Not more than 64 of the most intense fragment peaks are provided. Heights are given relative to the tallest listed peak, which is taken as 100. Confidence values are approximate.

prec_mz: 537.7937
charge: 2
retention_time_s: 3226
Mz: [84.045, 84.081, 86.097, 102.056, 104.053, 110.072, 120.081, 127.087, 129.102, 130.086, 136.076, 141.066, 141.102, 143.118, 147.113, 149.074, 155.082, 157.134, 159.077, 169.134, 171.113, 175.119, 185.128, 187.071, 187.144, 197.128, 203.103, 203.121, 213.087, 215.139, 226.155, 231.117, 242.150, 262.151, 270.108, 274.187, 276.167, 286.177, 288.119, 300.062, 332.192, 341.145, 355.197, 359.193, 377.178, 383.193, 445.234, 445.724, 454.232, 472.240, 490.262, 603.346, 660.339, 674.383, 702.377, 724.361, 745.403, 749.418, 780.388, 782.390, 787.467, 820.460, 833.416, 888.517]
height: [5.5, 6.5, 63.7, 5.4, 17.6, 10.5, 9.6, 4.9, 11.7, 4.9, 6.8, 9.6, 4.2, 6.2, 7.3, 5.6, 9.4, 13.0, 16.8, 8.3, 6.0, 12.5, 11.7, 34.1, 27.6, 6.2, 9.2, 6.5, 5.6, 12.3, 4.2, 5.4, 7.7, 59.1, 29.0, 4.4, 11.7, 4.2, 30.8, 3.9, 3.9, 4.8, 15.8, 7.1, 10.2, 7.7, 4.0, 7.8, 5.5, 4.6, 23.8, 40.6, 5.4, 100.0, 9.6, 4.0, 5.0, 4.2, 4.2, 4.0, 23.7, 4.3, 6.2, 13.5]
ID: GETIAIIDSR 0.99
PTMs: none
Molecular formula: C45H79N13O17
Calculated mass: 1073.5717 Da
Mass error: +1.1 ppm
Intensity explained: 67%
Backbone bonds with an ion: 8 of 9
Order not fixed by the main ion series: G1-E2
Fragment assignments: {"y1": 175.12, "y2": 262.15, "y3": 377.18, "y4": 490.26, "y5": 603.35, "y6": 674.38, "y7": 787.47, "y8": 888.52, "b2": 187.07, "b3": 288.12, "b5": 472.24, "b3-H2O": 270.11, "b4-H2O": 383.19, "b5-H2O": 454.23, "a2": 159.08, "internal IA-CO": 157.13, "internal IA": 185.13, "internal TI-CO": 187.14, "internal TI-H2O": 197.13, "internal TI": 215.14, "internal TIA": 286.18, "imm(E-H2O)": 84.05, "imm(L/I)": 86.10, "imm(E)": 102.06}
Likely co-fragmented peptide: AGLMGLAEGQK, 2+, precursor 537.78. Ions: y1 147.11, b3 242.15, y3 332.19, y7 702.38, y8 833.42

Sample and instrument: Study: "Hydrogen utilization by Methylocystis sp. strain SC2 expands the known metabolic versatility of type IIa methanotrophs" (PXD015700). Origin (species): Methylocystis hydrogenophila. Digest: trypsin. Acquisition instrument: Q Exactive.